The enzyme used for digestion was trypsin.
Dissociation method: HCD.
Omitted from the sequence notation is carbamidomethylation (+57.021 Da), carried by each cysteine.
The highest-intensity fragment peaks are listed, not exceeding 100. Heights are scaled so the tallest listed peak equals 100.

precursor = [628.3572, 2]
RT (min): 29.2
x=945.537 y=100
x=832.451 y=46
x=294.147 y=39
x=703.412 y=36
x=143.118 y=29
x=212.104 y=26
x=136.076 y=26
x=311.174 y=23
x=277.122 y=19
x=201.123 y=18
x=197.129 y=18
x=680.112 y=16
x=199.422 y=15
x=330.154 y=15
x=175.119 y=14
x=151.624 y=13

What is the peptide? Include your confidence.
1. NPVLENTISLR (confidence 99%)

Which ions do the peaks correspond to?
y1 +R: 175.119
y6: 703.412
y7 +E: 832.451
y8 +L: 945.537
b2 +NP: 212.104
b3 +V: 311.174
b3-17: 294.147
int. PV: 197.129
int. IS: 201.123

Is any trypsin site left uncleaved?
Count: 0.

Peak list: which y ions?
y1, y6, y7 and y8.